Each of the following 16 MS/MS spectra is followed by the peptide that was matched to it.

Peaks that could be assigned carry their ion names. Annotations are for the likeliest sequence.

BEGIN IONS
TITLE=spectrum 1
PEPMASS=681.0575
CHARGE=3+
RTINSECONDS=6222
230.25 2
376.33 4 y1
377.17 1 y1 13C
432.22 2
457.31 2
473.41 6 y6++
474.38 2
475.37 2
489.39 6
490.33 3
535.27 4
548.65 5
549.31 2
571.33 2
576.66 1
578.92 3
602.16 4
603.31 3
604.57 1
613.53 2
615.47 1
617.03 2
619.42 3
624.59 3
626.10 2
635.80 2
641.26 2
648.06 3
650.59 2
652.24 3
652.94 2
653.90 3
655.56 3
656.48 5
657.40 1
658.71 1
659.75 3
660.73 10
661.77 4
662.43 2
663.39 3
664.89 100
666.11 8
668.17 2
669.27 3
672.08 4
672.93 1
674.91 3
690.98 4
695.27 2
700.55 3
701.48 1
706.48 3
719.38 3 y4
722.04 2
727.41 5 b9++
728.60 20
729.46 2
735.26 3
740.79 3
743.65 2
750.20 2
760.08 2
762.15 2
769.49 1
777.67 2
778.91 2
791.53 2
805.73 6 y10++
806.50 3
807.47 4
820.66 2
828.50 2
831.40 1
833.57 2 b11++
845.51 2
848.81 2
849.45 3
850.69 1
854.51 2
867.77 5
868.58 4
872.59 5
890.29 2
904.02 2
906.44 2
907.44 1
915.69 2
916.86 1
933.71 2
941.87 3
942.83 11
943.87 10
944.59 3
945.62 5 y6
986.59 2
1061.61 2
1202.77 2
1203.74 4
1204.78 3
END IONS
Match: [+229.1629]-SDGSK[+229.1629]YPEMVLK[+229.1629]
Confidence in the match: 90%
Other candidates: none in contention

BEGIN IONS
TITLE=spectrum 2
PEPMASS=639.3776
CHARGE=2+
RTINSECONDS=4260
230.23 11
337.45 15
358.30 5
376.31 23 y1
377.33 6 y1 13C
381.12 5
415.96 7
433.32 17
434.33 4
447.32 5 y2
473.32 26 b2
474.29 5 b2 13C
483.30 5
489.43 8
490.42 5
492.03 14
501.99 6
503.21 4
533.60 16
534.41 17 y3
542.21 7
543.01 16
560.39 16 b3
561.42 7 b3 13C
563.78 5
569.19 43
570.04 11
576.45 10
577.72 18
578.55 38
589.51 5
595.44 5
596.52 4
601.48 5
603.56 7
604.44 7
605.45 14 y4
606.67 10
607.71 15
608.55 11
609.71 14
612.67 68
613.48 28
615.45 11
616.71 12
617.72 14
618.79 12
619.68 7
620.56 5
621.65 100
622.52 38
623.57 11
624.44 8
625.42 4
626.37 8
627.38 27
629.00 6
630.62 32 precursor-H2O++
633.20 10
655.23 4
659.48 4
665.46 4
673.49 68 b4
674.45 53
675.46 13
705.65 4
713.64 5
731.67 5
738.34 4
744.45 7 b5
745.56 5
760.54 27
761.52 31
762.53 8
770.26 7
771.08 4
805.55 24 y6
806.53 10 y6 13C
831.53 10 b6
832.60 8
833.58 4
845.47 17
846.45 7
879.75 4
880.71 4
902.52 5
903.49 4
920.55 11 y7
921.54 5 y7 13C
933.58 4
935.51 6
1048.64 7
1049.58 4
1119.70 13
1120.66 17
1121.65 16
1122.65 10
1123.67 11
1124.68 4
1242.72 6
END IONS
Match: [+229.1629]-QDSLASAK[+229.1629]
Confidence in the match: 99%
Other candidates: none in contention

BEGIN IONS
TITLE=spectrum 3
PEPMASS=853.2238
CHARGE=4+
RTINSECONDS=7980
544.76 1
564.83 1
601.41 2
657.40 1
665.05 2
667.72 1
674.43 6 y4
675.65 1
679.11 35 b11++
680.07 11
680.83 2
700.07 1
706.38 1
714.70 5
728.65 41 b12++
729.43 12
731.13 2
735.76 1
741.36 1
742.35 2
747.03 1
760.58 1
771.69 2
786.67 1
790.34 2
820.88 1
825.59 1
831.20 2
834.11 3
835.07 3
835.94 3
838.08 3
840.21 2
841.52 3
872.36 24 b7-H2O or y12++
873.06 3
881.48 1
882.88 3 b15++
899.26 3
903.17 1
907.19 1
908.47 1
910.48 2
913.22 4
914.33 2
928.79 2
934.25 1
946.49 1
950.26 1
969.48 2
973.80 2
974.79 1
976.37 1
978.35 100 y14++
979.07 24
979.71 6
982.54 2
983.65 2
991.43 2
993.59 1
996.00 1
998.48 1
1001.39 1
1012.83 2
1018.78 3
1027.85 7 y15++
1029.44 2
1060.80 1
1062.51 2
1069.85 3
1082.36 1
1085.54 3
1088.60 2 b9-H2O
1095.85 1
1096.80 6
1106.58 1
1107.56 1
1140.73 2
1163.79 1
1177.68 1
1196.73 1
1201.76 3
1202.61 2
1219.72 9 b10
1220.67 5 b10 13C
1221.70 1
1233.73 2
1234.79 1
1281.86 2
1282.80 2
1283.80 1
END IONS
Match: [+229.1629]-ANSGLSMESIHVPDPVISIAMK[+229.1629]PSNK[+229.1629]
Confidence in the match: 90%
Other candidates: none in contention

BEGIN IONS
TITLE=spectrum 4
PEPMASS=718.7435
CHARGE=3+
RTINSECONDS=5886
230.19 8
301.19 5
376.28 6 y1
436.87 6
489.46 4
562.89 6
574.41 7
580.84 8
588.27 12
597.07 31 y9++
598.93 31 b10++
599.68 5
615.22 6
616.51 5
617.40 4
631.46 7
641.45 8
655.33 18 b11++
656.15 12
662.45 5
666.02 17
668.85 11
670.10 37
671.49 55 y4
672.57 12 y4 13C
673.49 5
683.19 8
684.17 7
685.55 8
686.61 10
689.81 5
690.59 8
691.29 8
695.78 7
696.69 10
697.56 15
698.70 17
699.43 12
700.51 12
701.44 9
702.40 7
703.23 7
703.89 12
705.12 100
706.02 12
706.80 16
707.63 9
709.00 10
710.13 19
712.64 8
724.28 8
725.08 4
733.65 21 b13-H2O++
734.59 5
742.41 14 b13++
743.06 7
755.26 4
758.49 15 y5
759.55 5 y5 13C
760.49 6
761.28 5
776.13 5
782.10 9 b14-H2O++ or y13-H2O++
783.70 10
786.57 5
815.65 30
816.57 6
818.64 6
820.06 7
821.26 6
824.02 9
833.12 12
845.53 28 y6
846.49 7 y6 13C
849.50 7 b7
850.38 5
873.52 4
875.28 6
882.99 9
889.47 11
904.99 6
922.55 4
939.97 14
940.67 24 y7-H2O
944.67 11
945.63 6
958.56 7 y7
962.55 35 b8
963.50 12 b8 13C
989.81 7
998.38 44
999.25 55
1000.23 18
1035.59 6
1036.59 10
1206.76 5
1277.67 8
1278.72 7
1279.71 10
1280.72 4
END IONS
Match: [+229.1629]-LGSSSTSIPHLSSPPTK[+229.1629]
Confidence in the match: 99%
Other candidates: none in contention

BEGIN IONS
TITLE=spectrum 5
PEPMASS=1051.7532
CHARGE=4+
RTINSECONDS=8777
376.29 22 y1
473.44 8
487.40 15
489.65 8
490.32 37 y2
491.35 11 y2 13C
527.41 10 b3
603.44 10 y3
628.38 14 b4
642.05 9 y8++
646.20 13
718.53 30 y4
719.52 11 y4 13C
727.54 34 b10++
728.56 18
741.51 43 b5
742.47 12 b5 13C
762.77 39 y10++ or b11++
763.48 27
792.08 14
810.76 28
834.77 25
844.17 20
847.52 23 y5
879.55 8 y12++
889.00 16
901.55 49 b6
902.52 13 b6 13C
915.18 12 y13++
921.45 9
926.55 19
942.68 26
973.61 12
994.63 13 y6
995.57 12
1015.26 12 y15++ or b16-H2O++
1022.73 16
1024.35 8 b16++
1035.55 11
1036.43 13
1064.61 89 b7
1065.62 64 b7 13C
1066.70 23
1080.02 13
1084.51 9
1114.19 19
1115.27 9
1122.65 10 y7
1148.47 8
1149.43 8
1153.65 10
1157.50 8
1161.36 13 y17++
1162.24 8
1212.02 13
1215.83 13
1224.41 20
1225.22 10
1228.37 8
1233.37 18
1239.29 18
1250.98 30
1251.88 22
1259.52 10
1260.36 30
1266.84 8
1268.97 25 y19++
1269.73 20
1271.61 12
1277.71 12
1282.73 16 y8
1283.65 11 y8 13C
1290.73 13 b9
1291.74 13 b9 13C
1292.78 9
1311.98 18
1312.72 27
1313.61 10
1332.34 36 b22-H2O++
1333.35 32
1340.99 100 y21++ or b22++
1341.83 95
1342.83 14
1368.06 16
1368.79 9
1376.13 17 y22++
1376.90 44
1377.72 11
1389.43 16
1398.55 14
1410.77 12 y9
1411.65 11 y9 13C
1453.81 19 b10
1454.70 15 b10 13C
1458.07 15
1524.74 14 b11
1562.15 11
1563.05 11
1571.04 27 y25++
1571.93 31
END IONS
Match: [+229.1629]-SPLTIC[+57.0215]YPEYAGSNTYEEAAAYIQC[+57.0215]QFEDLNK[+229.1629]
Confidence in the match: 99%
Other candidates: none in contention

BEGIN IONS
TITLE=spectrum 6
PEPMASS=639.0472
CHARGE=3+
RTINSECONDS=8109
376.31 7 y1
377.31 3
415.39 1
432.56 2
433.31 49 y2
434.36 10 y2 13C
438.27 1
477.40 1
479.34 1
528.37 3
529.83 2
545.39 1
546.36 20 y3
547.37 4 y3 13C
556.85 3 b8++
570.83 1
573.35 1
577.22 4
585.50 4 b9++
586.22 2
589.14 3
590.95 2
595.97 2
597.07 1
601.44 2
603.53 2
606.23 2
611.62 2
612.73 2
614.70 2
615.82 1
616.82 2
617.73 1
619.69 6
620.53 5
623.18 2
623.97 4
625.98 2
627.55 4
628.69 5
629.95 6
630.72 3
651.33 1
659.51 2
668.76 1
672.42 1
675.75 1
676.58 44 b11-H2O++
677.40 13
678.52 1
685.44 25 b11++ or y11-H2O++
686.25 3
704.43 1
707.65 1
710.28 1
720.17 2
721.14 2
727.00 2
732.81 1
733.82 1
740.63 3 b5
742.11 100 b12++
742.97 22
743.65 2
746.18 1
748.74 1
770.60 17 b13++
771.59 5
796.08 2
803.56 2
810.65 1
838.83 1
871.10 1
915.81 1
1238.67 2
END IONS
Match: [+229.1629]-ALNIVDQEGSLLGK[+229.1629]
Confidence in the match: 99%
Other candidates: none in contention

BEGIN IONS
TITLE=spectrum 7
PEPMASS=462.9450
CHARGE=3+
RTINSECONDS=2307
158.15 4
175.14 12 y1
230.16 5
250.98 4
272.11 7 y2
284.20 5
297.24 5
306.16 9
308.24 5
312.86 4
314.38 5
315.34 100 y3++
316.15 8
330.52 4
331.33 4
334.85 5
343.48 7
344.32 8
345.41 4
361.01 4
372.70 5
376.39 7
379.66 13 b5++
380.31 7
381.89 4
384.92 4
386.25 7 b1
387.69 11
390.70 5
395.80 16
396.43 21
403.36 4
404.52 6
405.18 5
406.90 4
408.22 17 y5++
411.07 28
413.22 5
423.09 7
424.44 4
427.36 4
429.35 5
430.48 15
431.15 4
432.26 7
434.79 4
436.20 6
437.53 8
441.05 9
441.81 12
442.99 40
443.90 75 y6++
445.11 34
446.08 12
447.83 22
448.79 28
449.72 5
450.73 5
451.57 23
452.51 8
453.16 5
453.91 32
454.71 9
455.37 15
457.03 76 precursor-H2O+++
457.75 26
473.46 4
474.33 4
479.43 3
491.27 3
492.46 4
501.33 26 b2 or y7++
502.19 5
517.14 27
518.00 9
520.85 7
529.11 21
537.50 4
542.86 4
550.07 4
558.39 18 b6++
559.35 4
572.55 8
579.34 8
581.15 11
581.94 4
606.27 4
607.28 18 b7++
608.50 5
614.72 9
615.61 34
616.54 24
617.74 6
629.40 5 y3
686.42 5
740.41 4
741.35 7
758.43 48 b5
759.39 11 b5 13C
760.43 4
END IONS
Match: [+229.1629]-RDAADK[+229.1629]PR
Confidence in the match: 98%
Other candidates: none in contention

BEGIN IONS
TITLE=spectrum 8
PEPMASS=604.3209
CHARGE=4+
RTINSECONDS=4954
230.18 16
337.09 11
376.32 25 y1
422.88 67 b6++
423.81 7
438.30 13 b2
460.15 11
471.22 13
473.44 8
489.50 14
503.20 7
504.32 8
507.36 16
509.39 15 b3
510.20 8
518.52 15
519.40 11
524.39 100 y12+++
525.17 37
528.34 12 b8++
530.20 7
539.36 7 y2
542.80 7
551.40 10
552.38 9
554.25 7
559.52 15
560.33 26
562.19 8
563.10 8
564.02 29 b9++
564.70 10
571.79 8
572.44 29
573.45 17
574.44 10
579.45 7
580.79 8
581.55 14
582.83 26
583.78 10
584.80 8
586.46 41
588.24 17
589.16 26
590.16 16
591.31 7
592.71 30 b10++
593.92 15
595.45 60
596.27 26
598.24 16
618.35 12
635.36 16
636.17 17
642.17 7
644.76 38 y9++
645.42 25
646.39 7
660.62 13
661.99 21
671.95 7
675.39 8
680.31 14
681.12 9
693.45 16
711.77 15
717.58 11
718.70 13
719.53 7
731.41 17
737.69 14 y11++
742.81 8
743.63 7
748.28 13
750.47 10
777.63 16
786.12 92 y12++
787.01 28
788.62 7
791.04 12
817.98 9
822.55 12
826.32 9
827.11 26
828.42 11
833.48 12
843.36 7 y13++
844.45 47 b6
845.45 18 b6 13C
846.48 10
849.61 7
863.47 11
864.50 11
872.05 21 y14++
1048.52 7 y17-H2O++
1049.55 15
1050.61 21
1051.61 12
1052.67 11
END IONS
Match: [+229.1629]-AHAYGDPNAGLNSQLHYK[+229.1629]
Confidence in the match: 99%
Other candidates: none in contention

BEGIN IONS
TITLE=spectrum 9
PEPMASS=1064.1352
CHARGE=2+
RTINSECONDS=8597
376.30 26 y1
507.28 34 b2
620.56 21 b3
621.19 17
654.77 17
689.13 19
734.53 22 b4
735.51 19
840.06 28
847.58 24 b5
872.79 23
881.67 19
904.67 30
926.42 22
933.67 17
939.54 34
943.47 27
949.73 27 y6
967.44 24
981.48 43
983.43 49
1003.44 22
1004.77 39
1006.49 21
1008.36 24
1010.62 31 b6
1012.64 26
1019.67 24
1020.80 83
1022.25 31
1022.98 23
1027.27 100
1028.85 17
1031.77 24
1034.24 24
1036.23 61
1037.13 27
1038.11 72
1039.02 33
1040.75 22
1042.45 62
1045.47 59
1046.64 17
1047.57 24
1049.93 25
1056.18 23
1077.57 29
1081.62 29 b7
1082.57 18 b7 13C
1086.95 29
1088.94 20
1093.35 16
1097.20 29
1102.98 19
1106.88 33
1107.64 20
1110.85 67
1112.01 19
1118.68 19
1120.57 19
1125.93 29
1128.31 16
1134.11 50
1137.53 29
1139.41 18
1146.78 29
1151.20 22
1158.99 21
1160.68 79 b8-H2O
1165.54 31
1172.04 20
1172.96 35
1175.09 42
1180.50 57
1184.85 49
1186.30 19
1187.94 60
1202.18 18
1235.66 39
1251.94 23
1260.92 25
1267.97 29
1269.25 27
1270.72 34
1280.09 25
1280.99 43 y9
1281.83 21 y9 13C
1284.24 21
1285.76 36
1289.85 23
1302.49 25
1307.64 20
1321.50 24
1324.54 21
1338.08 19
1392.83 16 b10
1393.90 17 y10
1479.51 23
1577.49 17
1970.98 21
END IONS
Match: [+229.1629]-YNINIYAPTLLVFK[+229.1629]
Confidence in the match: 90%
Other candidates: none in contention

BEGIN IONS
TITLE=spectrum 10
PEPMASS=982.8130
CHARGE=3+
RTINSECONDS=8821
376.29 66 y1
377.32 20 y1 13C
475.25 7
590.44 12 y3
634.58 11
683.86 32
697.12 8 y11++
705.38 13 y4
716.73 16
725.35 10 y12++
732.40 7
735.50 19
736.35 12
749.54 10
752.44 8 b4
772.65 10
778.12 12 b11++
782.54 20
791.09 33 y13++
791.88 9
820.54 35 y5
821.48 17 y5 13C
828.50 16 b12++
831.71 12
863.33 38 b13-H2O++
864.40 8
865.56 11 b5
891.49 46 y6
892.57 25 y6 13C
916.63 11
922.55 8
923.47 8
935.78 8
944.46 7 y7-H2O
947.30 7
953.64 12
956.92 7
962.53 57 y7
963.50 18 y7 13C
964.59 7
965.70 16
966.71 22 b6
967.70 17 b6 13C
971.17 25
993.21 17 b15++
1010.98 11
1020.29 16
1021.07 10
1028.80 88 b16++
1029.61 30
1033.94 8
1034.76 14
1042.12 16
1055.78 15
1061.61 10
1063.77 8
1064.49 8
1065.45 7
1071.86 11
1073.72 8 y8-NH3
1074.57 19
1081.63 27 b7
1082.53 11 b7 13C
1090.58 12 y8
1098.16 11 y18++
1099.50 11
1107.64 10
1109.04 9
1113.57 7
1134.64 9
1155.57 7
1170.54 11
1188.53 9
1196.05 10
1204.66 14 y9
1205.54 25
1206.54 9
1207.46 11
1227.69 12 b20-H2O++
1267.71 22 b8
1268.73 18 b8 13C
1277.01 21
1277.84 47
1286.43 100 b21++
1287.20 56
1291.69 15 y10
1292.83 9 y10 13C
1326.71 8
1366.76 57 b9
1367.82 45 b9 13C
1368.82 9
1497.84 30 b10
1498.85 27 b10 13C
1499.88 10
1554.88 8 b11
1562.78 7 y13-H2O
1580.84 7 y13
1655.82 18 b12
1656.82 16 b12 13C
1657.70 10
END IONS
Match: [+229.1629]-MVEYLTDWVMGTSNQAADDDVK[+229.1629]
Confidence in the match: 99%
Other candidates: none in contention

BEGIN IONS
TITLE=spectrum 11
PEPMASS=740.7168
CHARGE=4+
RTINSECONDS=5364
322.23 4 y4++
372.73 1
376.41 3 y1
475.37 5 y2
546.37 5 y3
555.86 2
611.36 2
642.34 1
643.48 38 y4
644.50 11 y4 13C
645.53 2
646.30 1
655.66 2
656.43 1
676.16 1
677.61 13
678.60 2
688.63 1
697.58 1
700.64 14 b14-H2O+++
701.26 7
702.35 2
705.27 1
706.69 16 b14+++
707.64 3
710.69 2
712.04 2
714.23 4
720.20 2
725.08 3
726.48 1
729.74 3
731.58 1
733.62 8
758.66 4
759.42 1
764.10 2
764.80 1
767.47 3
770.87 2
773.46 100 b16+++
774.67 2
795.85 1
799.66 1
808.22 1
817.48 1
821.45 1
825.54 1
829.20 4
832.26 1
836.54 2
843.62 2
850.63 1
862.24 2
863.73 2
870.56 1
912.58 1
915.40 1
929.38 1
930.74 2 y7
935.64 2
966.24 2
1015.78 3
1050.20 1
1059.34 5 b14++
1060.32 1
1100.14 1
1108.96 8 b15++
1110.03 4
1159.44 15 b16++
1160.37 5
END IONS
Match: [+229.1629]-TQK[+229.1629]PPQK[+229.1629]PAPAVVSVTPAVK[+229.1629]
Confidence in the match: 99%
Other candidates: none in contention

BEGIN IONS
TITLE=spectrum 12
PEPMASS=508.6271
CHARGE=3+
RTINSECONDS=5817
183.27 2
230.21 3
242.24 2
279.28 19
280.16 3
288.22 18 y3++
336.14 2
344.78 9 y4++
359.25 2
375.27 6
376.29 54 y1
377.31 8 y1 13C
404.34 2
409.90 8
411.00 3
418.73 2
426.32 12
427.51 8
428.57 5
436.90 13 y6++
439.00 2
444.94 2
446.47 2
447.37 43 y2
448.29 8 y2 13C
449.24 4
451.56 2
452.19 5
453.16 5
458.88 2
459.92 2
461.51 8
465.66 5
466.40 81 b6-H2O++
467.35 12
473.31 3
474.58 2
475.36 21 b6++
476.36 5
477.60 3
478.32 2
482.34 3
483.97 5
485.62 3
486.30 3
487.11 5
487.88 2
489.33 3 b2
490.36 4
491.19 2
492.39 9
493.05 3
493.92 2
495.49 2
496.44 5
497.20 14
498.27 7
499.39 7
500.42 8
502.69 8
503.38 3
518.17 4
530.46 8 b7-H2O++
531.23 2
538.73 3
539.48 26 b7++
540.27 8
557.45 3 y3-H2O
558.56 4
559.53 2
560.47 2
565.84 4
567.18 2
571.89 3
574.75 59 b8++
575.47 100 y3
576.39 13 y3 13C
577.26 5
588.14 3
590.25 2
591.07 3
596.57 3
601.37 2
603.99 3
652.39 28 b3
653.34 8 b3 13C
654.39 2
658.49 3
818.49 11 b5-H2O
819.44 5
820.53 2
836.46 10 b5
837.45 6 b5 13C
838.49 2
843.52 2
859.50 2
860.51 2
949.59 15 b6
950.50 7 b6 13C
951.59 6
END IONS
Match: [+229.1629]-QMYPSIQAK[+229.1629]
Confidence in the match: 99%
Other candidates: none in contention

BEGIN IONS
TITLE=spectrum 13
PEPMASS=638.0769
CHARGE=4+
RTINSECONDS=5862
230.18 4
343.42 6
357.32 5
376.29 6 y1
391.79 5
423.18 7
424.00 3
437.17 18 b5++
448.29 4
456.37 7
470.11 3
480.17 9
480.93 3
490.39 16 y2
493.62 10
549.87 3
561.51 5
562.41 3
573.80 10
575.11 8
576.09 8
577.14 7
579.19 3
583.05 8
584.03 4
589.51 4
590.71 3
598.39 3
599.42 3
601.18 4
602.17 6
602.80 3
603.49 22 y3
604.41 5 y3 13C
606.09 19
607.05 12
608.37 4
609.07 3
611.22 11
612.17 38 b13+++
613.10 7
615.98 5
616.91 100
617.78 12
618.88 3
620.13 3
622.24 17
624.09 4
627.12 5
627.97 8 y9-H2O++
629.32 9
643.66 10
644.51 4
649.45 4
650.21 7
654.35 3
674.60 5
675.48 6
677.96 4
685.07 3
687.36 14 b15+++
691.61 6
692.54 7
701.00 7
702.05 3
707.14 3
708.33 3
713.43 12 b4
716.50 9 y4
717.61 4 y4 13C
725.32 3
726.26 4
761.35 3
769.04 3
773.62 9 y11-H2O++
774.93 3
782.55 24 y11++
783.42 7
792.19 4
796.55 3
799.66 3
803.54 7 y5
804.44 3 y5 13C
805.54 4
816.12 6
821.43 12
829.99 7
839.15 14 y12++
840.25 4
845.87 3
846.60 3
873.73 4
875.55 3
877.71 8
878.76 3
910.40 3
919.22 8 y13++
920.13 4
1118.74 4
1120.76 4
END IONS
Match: [+229.1629]-SVC[+57.0215]HC[+57.0215]LYQATC[+57.0215]HSLLNK[+229.1629]
Confidence in the match: 99%
Other candidates: none in contention

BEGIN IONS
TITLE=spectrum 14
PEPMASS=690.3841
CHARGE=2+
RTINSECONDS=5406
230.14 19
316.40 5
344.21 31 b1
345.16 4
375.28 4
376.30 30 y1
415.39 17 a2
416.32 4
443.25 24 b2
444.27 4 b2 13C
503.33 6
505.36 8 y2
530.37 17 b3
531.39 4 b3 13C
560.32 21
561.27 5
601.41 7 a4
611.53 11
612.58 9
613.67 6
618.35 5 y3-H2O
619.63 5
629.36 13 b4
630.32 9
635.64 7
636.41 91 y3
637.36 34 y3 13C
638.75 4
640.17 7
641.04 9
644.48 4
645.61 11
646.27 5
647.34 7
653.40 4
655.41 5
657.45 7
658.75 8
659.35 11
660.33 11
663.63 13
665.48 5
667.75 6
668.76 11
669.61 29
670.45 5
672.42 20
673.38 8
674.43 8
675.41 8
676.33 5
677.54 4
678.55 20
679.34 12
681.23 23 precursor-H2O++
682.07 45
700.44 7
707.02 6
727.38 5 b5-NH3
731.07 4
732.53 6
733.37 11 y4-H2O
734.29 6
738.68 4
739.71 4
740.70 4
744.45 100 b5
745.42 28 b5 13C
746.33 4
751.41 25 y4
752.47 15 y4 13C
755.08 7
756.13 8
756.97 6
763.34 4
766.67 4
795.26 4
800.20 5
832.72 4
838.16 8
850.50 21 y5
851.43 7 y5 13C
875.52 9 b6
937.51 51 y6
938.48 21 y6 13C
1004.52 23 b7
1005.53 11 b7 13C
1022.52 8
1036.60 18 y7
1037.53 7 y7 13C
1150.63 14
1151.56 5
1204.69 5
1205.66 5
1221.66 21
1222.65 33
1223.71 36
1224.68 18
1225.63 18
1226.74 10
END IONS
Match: [+229.1629]-NVSVDMEK[+229.1629]
Confidence in the match: 99%
Other candidates: none in contention

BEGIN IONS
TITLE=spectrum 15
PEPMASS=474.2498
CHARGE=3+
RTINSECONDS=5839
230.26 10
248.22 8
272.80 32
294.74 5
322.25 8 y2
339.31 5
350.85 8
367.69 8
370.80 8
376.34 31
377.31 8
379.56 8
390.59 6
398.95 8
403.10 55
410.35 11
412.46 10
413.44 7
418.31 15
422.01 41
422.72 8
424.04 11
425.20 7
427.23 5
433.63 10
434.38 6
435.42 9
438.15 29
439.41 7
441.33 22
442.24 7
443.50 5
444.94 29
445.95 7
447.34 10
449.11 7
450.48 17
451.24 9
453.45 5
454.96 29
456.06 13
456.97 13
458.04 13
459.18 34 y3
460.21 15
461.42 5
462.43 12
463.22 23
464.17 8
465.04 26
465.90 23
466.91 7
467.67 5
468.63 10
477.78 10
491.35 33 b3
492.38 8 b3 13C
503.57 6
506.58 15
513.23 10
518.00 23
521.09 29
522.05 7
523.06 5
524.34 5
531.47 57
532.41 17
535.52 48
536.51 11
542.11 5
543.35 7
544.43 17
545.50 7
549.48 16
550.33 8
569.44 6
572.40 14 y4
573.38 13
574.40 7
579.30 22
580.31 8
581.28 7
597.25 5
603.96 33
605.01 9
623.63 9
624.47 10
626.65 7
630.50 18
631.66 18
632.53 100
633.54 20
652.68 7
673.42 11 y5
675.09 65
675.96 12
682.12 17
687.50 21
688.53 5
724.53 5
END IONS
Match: [+229.1629]-GGFPC[+57.0215]TLHFR
Confidence in the match: 90%
Other candidates: none in contention

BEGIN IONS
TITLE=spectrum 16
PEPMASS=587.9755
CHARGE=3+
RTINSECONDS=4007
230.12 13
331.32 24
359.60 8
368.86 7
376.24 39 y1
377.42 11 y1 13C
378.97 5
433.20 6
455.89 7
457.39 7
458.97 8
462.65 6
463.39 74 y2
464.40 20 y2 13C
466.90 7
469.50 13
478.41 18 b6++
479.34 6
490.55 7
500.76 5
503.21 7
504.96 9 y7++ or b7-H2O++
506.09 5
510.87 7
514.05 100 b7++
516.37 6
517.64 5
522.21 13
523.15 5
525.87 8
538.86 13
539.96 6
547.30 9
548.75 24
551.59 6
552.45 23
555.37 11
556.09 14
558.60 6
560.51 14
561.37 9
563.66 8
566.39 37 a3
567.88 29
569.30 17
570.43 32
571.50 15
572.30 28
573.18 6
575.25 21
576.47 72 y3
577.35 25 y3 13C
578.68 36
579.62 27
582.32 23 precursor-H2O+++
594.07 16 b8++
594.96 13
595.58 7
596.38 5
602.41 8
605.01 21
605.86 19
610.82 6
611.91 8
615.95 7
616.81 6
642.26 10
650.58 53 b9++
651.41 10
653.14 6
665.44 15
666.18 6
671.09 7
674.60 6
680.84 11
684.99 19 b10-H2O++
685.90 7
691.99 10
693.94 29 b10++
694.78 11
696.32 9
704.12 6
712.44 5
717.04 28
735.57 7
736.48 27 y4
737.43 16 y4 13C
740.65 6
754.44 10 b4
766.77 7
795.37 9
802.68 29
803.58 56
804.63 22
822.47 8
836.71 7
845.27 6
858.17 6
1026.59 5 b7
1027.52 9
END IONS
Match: [+229.1629]-HNLC[+57.0215]SNAC[+57.0215]LSK[+229.1629]
Confidence in the match: 99%
Other candidates: none in contention

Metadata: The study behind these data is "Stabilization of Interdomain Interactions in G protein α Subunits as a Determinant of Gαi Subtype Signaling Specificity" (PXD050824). Taxon: Homo sapiens. On-bead tryptic digestion of proximity-labeled proteins, TMT 11-plex labeling, high-pH reversed-phase fractionation into eight fractions; nanoLC C18 50 cm, Orbitrap Fusion with multinotch SPS-MS3 quantitation. The sample was digested using trypsin. Instrument: Orbitrap Fusion, CID. Expect fragment mass errors of up to 0.5 m/z.